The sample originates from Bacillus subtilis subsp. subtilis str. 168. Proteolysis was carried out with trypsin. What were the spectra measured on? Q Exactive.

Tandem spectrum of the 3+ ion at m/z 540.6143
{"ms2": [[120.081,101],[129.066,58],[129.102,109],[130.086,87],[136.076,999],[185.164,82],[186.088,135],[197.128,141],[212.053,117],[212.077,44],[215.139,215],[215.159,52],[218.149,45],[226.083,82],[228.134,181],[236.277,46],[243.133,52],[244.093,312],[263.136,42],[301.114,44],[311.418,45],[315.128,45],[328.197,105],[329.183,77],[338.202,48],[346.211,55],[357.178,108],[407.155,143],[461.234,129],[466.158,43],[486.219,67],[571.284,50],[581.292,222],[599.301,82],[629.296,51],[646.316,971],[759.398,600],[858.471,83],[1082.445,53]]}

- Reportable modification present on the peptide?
  Negative.

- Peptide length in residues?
  Residues: 14.

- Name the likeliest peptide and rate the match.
  EILNEYVIGQDQAK (confidence 99%)

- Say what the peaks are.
  - 218.149: y2
- 346.211: y3
- 461.234: y4
- 646.316: y6
- 759.398: y7
- 858.471: y8
- 243.133: b2
- 599.301: b5
- 129.102: y1-H2O
- 130.086: y1-NH3
- 328.197: y3-H2O
- 329.183: y3-NH3
- 571.284: y5-H2O
- 338.202: b3-H2O
- 581.292: b5-H2O
- 215.139: a2
- 186.088: internal GQ
- 226.083: internal NE-H2O
- 228.134: internal LN
- 244.093: internal NE
- 263.136: internal YV
- 301.114: internal GQD
- 315.128: internal DQA
- 357.178: internal LNE
- 407.155: internal NEY
- 136.076: immonium Y

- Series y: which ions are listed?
  y2, y3, y4, y6, y7 and y8.